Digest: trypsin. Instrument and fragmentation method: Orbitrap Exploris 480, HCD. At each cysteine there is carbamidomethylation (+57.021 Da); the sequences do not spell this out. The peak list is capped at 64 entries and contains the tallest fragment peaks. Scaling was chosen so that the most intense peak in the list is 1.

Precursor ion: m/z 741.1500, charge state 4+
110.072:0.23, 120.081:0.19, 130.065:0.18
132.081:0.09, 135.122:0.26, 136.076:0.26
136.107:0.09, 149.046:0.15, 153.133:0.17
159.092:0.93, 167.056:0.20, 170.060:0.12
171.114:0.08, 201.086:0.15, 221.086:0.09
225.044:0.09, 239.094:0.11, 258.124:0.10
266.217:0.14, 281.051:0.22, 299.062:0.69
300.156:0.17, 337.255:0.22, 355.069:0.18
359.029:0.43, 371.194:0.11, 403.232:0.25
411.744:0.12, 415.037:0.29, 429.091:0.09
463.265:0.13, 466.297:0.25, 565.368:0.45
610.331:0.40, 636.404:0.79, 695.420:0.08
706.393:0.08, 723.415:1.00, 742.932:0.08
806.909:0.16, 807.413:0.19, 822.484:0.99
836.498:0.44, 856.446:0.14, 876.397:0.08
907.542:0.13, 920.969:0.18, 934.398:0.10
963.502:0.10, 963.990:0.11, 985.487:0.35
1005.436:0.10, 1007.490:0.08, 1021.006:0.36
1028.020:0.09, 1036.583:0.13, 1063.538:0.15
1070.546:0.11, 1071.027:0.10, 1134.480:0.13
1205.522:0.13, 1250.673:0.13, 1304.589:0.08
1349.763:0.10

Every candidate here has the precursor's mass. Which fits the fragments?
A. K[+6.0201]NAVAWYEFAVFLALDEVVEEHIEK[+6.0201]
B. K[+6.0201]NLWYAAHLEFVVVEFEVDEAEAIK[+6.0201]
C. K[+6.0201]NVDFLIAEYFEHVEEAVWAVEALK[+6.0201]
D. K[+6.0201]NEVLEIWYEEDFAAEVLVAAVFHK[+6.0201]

K[+6.0201]NVDFLIAEYFEHVEEAVWAVEALK[+6.0201], option C.

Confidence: good
Ion assignments: 110.072 H immonium, 120.081 F immonium, 135.122 y1-18, 136.076 Y immonium, 136.107 y1-17, 153.133 y1, 159.092 W immonium, 171.114 int. AV, 201.086 int. AE, 258.124 int. WA, 266.217 y2, 300.156 int. EAV, 337.255 y3, 371.194 int. AVEA, 403.232 y7-17^2+, 411.744 y7^2+, 463.265 b4, 466.297 y4, 565.368 y5, 610.331 b5, 636.404 y6, 695.420 a6, 706.393 b6-17, 723.415 b6, 806.909 b13^2+, 807.413 b13^2+ iso1, 822.484 y7, 836.498 b7, 856.446 b14^2+, 907.542 b8, 920.969 b15^2+, 963.502 y16^2+, 985.487 b16^2+, 1021.006 b17^2+, 1028.020 y17^2+, 1036.583 b9, 1063.538 y18^2+, 1070.546 b18^2+, 1250.673 y11, 1349.763 y12